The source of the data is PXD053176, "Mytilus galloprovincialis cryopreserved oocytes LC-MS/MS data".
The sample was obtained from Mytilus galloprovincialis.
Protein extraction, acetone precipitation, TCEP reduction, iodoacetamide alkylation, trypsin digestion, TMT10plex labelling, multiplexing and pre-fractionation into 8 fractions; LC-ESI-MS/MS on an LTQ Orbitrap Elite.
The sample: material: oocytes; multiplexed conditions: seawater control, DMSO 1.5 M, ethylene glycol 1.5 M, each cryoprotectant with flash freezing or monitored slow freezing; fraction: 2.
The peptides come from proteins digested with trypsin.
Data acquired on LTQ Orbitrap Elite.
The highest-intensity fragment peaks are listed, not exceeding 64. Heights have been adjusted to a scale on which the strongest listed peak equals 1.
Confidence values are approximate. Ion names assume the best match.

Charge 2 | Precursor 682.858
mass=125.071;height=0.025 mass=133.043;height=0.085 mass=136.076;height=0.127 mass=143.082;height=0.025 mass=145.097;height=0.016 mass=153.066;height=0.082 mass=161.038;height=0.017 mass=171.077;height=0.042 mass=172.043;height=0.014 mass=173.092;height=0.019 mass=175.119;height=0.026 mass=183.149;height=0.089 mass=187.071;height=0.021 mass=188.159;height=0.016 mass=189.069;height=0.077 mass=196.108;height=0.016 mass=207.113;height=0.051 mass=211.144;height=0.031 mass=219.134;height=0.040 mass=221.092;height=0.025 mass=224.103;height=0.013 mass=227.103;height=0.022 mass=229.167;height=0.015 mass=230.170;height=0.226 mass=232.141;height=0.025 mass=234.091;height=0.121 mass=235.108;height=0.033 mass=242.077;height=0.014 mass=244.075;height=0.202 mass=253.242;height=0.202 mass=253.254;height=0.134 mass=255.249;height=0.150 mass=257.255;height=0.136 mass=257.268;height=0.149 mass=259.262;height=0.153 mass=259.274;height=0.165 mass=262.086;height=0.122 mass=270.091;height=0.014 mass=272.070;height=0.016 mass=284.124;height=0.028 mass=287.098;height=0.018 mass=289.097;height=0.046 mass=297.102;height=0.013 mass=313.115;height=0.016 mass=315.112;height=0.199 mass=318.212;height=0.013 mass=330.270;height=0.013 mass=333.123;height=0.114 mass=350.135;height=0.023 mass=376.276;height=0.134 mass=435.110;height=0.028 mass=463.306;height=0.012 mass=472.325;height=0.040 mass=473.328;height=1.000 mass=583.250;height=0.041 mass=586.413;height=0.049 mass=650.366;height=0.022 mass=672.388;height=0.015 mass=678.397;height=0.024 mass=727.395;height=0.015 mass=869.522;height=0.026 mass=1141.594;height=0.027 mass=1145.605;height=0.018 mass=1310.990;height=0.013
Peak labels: y2 (473.33); tag ion (230.17); b2-H2O (244.08); b3-H2O (315.11); y1 (376.28); Y immonium (136.08); b2 (262.09); a2 (234.09); b3 (333.12); int(PI-CO) (183.15); a1 (133.04); int(AY-CO) (207.11); y3 (586.41); int(AY) (235.11); int(PI) (211.14); int(GEP) (284.12); y6 (869.52); int(YG) (221.09); int(YGE) (350.14); int(EP) (227.10); int(GE) (187.07); int(TA) (173.09); int(TA-CO) (145.10)
Top hit: C[Carbamidomethyl]TAYGEPIPK[TMT6plex]
Reliability: very high
Modified residues: carbamidomethylation on C1 and a TMT 6/10/11-plex tag on K10 | Chemical formula: C58[13C]4H98N13[15N]O18S | Calculated mass: 1363.7009 Da | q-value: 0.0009 | Protein match: Neural cell adhesion molecule (MGAL_10B029499, A0A8B6EE91) | Observed mass: 1363.701 Da | Residues the ladder does not order: C1-T2, G5-P7